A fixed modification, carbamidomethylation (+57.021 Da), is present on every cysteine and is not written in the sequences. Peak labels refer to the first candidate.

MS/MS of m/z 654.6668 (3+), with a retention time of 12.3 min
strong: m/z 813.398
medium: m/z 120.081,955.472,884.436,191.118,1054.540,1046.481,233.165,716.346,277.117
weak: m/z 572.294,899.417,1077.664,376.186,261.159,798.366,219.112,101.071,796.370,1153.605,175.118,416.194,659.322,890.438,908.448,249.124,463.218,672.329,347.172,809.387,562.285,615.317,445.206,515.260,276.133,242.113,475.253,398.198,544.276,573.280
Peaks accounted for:
* 175.118 = y1 +R
* 572.294 = y4 +PYH
* 659.322 = y5 +S
* 716.346 = y6 +G
* 813.398 = y7 +P
* 884.436 = y8 +A
* 955.472 = y9 +A
* 1054.540 = y10 +V
* 1153.605 = y11 +V
* 219.112 = b2 +AF
* 347.172 = b3 +Q
* 809.387 = b7
* 908.448 = b8 +V
* 796.370 = y7-NH3
* 398.198 = y7-H2O^2
* 416.194 = b4-H2O
* 515.260 = b5-H2O
* 890.438 = b8-H2O
* 191.118 = a2
* 242.113 = int. PGS
* 249.124 = int. FE-CO
* 276.133 = int. FQ
* 277.117 = int. FE
* 376.186 = int. VFE
* 463.218 = int. SVFE
* 475.253 = int. VFEV
* 101.071 = imm(Q)
* 120.081 = imm(F)
Proposed sequence: AFQSVFEVVAAPGSPYHR
Assignment confidence: 0.99
Competing matches: none
Modifications: none | Formula: C91H132N24O25 | Calculated monoisotopic mass: 1960.9795 Da | Share of listed intensity explained: 82% | Backbone bonds with an ion: 11 of 17 | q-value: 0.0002 | Observed mass: 1960.979 Da

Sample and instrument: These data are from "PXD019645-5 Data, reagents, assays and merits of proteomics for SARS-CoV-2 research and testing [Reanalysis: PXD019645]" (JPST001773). Cell lysate digested and fractionated offline (about 48 fractions); fractions analysed by LC-MS/MS on an Orbitrap Fusion Lumos, processed with MaxQuant. The digest was prepared with trypsin. Instrument used: Orbitrap Fusion Lumos.